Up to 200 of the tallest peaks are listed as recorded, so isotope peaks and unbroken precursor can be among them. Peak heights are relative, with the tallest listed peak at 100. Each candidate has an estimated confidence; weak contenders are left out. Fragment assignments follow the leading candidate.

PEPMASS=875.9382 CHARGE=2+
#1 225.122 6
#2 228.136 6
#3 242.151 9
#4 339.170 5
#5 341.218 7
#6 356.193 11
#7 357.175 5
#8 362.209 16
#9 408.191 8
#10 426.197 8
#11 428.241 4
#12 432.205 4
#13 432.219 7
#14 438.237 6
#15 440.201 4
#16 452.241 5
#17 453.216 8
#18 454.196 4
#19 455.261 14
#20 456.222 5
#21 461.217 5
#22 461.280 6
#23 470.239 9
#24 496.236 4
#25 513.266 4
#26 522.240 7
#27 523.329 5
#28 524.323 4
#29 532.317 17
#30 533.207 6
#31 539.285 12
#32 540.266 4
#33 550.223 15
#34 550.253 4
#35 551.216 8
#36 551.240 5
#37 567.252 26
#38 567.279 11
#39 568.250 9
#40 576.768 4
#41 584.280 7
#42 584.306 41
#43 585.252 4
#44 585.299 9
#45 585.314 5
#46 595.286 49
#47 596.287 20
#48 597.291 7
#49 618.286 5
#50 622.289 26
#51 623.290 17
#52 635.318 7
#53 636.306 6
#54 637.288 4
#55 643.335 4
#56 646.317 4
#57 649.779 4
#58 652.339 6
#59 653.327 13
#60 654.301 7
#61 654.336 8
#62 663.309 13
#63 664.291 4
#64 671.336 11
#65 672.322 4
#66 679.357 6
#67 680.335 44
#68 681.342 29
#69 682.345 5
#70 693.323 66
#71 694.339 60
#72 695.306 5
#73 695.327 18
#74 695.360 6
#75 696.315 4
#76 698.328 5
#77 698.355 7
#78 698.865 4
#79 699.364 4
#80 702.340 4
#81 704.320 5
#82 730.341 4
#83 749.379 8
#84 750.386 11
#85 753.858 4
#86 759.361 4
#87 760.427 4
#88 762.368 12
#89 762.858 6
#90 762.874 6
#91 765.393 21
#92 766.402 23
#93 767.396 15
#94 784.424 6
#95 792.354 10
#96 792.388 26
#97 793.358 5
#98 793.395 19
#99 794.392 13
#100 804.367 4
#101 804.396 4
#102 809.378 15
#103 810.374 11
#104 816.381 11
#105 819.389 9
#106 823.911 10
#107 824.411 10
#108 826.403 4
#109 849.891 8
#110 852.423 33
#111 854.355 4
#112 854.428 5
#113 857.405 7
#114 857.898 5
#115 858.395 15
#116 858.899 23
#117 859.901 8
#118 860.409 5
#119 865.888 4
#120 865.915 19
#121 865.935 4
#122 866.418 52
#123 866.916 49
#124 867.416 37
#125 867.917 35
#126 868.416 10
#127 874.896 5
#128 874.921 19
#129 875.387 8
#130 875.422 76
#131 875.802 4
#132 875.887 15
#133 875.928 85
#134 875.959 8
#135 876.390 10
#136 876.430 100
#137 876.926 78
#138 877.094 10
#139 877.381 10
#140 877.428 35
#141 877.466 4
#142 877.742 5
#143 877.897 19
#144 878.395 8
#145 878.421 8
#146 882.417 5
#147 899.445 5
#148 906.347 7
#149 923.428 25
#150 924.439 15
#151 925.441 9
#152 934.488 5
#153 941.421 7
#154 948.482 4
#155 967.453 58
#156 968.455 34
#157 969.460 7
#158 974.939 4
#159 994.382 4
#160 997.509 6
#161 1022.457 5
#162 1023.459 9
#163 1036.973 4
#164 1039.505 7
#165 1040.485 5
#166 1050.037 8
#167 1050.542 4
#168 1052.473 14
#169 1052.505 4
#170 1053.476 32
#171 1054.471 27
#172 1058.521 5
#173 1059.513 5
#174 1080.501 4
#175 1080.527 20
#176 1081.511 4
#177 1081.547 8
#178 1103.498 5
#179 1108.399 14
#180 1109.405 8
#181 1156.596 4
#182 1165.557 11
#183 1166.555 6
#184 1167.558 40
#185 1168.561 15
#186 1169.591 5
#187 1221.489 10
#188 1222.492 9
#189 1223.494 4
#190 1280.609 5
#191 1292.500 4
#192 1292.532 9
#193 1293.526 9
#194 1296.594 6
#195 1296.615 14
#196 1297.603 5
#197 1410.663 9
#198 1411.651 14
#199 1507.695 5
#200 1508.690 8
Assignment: unknown

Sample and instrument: Sample organism: Adineta vaga. Proteins were subjected to digestion with trypsin. Spectrometer: timsTOF Pro.